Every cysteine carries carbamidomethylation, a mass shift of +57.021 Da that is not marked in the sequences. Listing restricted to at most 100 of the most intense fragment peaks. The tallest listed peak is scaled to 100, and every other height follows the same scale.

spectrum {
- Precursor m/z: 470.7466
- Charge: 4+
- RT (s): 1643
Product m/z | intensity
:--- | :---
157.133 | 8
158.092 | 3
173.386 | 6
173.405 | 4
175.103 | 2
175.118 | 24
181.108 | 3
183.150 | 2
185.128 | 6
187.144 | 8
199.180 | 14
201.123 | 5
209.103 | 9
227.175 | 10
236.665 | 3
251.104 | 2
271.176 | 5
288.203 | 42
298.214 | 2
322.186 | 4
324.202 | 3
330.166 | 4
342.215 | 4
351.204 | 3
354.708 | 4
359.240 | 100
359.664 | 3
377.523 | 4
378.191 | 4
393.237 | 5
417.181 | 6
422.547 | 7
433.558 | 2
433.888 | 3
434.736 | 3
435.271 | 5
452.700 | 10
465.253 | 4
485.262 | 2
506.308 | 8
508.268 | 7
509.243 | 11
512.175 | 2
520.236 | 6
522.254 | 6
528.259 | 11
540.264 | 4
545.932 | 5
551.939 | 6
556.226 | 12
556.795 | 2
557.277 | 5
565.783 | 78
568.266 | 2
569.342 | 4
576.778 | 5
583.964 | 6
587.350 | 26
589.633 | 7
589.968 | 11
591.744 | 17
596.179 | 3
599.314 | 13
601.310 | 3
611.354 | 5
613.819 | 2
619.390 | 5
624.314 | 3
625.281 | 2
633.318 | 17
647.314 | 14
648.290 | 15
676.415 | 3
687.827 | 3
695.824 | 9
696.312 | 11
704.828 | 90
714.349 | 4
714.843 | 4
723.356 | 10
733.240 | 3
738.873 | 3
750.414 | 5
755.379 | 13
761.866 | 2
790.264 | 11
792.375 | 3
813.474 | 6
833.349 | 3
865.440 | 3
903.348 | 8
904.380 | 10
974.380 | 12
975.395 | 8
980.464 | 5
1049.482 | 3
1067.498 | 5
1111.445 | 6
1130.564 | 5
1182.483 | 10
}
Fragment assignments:
y1 +R 175.118
y2 +L 288.203
y3 +A 359.240
y4++ +L 236.665
y5 +D 587.350
y6 +Y 750.414
y7 +D 865.440
y8 +D 980.464
y9 +S 1067.498
y12++ +IGH 687.827
y13++ +A 723.356
y14+++ +H 528.259
y15+++ +A 551.939
y16+++ +L 589.633
b2 +IL 227.175
b3 +A 298.214
b4 +H 435.271
b5 +A 506.308
b6 +I 619.390
b7 +G 676.415
b8 +H 813.474
b10++ +SD 508.268
b11 +D 1130.564
b11++ 565.783
b11+++ 377.523
b12++ +Y 647.314
b13++ +D 704.828
y1-NH3 158.092
y2-NH3 271.176
y3-NH3 342.215
y5-H2O 569.342
y9-H2O 1049.482
y13-H2O++ 714.349
y13-NH3++ 714.843
b13-H2O++ 695.824
a2 199.180
int. LA-CO 157.133
int. AH-CO 181.108
int. LA 185.128
int. AH 209.103
int. LAH 322.186
y16+++ M+1 589.968
Proposed peptides:
- ILAHAIGHSDDYDLALR (confident)
Mods: none
Elemental formula: C83H130N24O26
Monoisotopic mass: 1878.9588 Da
Intensity explained: 63%
Backbone bonds with an ion: 16 of 16
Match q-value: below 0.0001
Protein match: Transaldolase (tal, A0A0D8FYC5)
Taxon: Ferrimicrobium acidiphilum

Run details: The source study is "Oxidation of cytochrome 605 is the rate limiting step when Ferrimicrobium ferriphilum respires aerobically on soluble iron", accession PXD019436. In terms of species, the sample is from Ferrimicrobium acidiphilum DSM 19497. The sample: run type: fraction series; strain: DSM 19497; material: cells; fraction: basic reverse phase fraction 11. Digestion: trypsin. MS/MS on Orbitrap Fusion, fragmentation by HCD.